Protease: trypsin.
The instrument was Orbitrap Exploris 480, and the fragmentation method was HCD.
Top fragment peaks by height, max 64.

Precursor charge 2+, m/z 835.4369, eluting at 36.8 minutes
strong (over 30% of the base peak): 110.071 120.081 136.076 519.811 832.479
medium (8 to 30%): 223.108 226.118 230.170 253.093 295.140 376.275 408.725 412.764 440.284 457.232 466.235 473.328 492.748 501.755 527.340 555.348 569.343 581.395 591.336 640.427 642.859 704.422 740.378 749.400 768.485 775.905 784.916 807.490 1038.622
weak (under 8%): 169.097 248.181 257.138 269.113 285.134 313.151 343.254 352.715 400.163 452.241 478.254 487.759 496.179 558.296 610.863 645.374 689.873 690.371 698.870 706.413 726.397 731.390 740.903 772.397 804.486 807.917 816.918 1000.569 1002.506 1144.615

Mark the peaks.
imm Y: 136.076
intact tag: 230.170
y2+: 269.113
b2+: 478.254
b3-CH4SO+: 527.340
b3+: 591.336
b4-CH4SO+: 640.427
b4+: 704.422
b5-CH4SO+: 768.485
a5+: 804.486
b5+: 832.479
b7+: 1000.569
b9+: 1144.615

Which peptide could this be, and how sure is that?
#1 (+229.16)-TM(+15.99)LLQPAGSLGSYS: 99%

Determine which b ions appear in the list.
b2, b3, b4, b5, b7 and b9.